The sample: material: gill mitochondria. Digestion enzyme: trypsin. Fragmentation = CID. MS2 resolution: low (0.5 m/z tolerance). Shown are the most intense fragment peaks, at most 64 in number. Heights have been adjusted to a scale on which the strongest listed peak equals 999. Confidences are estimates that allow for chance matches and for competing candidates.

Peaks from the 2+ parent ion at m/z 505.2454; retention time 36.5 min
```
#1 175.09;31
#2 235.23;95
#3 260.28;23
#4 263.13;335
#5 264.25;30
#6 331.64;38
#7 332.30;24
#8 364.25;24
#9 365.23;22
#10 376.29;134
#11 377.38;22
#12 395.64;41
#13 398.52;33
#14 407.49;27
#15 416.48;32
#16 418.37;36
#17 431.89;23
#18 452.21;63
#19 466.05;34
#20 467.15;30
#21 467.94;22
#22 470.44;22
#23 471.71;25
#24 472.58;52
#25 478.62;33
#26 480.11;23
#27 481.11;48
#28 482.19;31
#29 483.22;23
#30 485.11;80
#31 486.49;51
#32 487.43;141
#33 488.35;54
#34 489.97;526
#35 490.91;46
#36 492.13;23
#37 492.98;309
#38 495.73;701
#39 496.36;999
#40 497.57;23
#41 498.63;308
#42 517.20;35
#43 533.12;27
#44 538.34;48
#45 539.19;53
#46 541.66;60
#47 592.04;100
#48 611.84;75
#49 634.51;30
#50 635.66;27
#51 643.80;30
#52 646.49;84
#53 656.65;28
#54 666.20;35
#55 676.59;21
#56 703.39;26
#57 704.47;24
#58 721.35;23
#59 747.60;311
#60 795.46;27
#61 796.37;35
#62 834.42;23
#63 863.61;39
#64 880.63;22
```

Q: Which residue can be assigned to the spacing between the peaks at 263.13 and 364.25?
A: Difference 101.12, in line with threonine (T) (residue mass 101.05).

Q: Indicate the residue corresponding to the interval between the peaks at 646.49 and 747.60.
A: That is a gap of 101.11, so it matches threonine (T) (residue mass 101.05).

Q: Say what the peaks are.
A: 235.23 a2, 260.28 y2, 263.13 b2, 364.25 b3, 496.36 prec-H2O++, 646.49 y5, 747.60 y6, 863.61 b7

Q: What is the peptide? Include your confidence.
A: DFTEEQLK, probability 85%